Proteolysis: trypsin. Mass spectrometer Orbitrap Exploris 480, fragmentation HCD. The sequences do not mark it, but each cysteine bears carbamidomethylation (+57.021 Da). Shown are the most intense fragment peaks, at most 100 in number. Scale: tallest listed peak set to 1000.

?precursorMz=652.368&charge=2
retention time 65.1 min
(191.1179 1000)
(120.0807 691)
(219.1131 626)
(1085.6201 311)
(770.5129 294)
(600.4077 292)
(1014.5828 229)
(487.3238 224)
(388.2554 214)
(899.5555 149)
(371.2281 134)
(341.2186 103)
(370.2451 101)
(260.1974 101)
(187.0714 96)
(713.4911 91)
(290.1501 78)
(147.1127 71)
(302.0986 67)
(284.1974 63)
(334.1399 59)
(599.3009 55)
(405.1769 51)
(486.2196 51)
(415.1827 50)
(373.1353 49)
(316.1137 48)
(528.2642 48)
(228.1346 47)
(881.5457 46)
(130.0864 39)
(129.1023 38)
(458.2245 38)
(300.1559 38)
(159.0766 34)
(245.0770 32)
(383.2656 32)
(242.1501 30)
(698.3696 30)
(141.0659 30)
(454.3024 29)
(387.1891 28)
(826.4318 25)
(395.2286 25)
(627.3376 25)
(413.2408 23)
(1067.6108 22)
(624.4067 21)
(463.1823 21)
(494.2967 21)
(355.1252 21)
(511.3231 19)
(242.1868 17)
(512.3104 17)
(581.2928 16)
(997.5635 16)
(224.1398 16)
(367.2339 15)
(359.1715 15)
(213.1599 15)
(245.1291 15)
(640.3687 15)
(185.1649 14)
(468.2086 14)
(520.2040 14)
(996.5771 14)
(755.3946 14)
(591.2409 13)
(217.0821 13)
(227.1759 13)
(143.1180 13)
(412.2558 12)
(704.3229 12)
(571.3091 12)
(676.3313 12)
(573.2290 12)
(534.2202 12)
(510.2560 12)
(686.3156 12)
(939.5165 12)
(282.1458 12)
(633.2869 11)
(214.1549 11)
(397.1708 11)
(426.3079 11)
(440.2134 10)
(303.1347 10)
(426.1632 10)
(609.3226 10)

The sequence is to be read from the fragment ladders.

Precursor m/z 652.368 at 2+ works out to 1302.721 Da neutral mass.

y-ion ladder, read starting at the C-terminus, from H2O plus a proton (19.018):
y1 147.1127: +128.0949 = K
y2 260.1974: +113.0847 = L/I
y3 388.2554: +128.0580 = Q
y4 487.3238: +99.0684 = V
y5 600.4077: +113.0839 = L/I
y6 713.4911: +113.0834 = L/I
y7 770.5129: +57.0218 = G
y8 899.5555: +129.0426 = E
y9 1014.5828: +115.0273 = D
y10 1085.6201: +71.0373 = A
What remains between the final y ion and the whole peptide (MH+)? 218.11 = a gap (could be A + F, in either order)

b ions read from the N-terminal end; the starting point is a proton (1.007):
b2 219.1131: +218.1058 = a gap (could be A + F, in either order)
b3 290.1501: +71.0370 = A
b4 405.1769: +115.0268 = D
b5 534.2202: +129.0433 = E
b6 591.2409: +57.0207 = G
b7 704.3229: +113.0820 = L/I

These steps get as far as [gap 218.1058]ADEGLLVQLK, leaving the gaps open. Read L as L or I.

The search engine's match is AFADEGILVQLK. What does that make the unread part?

Gap 218.1058 -> AF (218.106)
Total: 1302.718 Da calculated, 1302.721 Da from the precursor.

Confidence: 0.99
Peaks accounted for: 120.08 (imm F) | 129.10 (y1-H2O) | 130.09 (y1-NH3) | 147.11 (y1) | 159.08 (internal-AD-CO) | 185.16 (internal-LV-CO) | 187.07 (internal-AD) | 191.12 (a2) | 213.16 (internal-LV) | 214.15 (internal-QL-CO) | 217.08 (internal-DE-CO) | 219.11 (b2) | 227.18 (internal-IL) | 228.13 (internal-VQ) | 242.15 (internal-QL) | 242.19 (y2-H2O) | 245.08 (internal-DE) | 260.20 (y2) | 282.15 (internal-EGI-H2O) | 284.20 (internal-GIL) | 290.15 (b3) | 300.16 (internal-EGI) | 302.10 (internal-DEG) | 316.11 (internal-ADE) | 334.14 (internal-FAD) | 341.22 (internal-LVQ) | 370.25 (y3-H2O) | 371.23 (y3-NH3) | 373.14 (internal-ADEG) | 383.27 (internal-GILV) | 388.26 (y3) | 405.18 (b4) | 413.24 (internal-EGIL) | 415.18 (internal-DEGI) | 454.30 (internal-ILVQ) | 463.18 (internal-FADE) | 487.32 (y4) | 534.22 (b5) | 573.23 (b6-H2O) | 591.24 (b6) | 600.41 (y5) | 676.33 (a7) | 686.32 (b7-H2O) | 704.32 (b7) | 713.49 (y6) | 770.51 (y7) | 881.55 (y8-H2O) | 899.56 (y8) | 996.58 (y9-H2O) | 997.56 (y9-NH3) | 1014.58 (y9) | 1067.61 (y10-H2O) | 1085.62 (y10)